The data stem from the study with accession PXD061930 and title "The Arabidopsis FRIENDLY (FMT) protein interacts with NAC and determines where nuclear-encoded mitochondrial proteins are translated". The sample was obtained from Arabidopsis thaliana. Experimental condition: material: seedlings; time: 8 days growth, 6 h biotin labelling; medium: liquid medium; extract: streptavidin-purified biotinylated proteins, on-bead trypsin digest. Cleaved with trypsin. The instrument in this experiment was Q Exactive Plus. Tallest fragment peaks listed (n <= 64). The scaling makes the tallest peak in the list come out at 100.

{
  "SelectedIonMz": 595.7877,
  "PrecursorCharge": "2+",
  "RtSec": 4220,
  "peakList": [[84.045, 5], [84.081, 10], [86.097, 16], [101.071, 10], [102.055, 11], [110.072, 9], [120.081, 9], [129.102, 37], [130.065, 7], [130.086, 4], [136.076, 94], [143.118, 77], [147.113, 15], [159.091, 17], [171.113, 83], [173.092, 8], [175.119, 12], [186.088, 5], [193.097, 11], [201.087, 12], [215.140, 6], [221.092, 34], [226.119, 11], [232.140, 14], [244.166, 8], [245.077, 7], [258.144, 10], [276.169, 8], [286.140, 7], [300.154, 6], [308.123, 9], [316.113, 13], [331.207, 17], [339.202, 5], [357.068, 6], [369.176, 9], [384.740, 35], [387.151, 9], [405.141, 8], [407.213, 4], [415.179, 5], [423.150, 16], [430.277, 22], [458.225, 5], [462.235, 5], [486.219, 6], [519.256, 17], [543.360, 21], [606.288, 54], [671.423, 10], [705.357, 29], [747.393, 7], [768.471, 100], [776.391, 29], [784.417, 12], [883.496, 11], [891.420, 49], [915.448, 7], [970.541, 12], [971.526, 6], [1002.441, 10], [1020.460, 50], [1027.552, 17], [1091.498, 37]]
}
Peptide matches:
1) VAEDAVSGWEK, secure, 99%
Molecular formula: C52H79N13O19; Mass error: -0.6 ppm; Matched intensity: 51%; Backbone bonds with an ion: 9 of 10; Observed mass: 1189.561 Da; Residues whose order the peaks leave open: W9-E10
Labelled peaks: 84.045 (E-H2O immonium); 84.081 (K-NH3 immonium); 102.055 (E immonium); 129.102 (y1-H2O+); 130.086 (y1-NH3+); 143.118 (a2+); 147.113 (y1+); 159.091 (W immonium); 171.113 (b2+); 173.092 (int(AE-CO)); 201.087 (int(AE)); 245.077 (int(ED)); 258.144 (y2-H2O+); 286.140 (int(DAV)); 300.154 (b3+); 316.113 (int(AED)); 387.151 (int(AEDA)); 415.179 (b4+); 458.225 (a5+); 462.235 (y3+); 486.219 (b5+); 519.256 (y4+); 606.288 (y5+); 705.357 (y6+); 776.391 (y7+); 891.420 (y8+); 1020.460 (y9+); 1091.498 (y10+)
Probably mixed in: YGSDPQLVVGR, 2+, precursor 595.81. Ions: 175.119 (y1+); 221.092 (b2+); 232.140 (y2+); 308.123 (b3+); 331.207 (y3+); 423.150 (b4+); 430.277 (y4+); 543.360 (y5+); 671.423 (y6+); 768.471 (y7+); 883.496 (y8+); 1027.552 (y10+)